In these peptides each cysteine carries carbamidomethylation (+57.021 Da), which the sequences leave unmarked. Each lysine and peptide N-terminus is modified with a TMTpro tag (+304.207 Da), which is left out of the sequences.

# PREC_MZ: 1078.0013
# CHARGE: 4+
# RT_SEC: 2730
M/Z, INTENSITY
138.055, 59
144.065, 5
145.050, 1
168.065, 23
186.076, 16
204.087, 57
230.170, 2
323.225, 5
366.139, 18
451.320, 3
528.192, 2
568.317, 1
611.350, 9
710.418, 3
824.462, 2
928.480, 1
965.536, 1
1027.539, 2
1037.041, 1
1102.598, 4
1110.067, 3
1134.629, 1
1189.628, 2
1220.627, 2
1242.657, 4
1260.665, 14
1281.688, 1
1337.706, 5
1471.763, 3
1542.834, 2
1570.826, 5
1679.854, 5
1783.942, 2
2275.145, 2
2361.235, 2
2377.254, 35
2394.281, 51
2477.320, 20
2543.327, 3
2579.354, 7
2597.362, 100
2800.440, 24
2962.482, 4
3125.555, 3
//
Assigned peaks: 451.320 = y1, 611.350 = y2, 710.418 = y3, 824.462 = y4, 1134.629 = y7, 965.536 = b6, 1102.598 = b7, 1189.628 = b8, 1260.665 = b9, 1471.763 = b11, 1570.826 = b12, 1783.942 = b14, 1242.657 = b9-H2O, 1542.834 = a12, 138.055 = oxonium HexNAc fragment, 144.065 = oxonium HexNAc fragment, 168.065 = oxonium HexNAc-2H2O, 186.076 = oxonium HexNAc-H2O, 204.087 = oxonium HexNAc, 366.139 = oxonium HexHexNAc, 528.192 = oxonium Hex2HexNAc, 2394.281 = Y0, 2597.362 = Y1, 2800.440 = Y2, 2962.482 = Y3
Candidate peptides:
  LNQASFHSAPNVNVCK with an N-glycan of about 1915 Da, composition not settled, 90%
Neutral mass: 4307.976 Da

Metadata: Taxonomy: Rattus norvegicus. Sample conditions: material: hippocampus; time: young adult (8 weeks old at start); tmt mix: ethanol gavage and water gavage rats; fraction: 7. The proteins underwent trypsin digestion. Spectrometer: Q Exactive HF.